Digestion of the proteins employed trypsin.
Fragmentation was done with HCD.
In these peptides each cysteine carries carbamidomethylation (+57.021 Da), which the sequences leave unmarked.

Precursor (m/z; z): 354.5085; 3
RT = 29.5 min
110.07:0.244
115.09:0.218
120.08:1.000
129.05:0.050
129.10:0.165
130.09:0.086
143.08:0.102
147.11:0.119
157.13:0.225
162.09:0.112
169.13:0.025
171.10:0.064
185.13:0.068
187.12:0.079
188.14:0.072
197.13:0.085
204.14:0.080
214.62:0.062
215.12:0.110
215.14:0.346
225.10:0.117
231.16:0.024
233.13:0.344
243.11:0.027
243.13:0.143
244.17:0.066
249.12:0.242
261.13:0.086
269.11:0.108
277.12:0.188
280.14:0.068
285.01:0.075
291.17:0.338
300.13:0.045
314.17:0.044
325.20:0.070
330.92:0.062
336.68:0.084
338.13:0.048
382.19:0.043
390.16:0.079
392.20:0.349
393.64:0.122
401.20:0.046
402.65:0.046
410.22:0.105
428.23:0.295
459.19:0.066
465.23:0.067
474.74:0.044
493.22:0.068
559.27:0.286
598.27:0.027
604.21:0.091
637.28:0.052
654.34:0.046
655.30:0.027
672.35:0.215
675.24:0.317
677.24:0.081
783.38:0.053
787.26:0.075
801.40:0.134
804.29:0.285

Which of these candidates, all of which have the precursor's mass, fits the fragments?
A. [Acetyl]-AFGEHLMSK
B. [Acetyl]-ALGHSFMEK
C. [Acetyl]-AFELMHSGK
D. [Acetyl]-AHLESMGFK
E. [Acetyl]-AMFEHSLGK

Selected: C, [Acetyl]-AFELMHSGK. Totals of matched b and y ions: 5 for A, 2 for B, 14 for C, 2 for D and 3 for E.

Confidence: secure
Interpreted peaks:
  147.11 y1
  204.14 y2
  291.17 y3
  428.23 y4
  214.62 y4²⁺
  559.27 y5
  280.14 y5²⁺
  672.35 y6
  336.68 y6²⁺
  801.40 y7
  401.20 y7²⁺
  474.74 y8²⁺
  261.13 b2
  390.16 b3
  129.10 y1-H2O
  130.09 y1-NH3
  410.22 y4-H2O
  654.34 y6-H2O
  783.38 y7-H2O
  392.20 y7-H2O²⁺
  243.11 b2-H2O
  233.13 a2
  215.14 EL-CO internal
  225.10 HS internal
  243.13 EL internal
  249.12 FE-CO internal
  269.11 MH internal
  277.12 FE internal
  382.19 LMH internal
  110.07 imm. H
  120.08 imm. F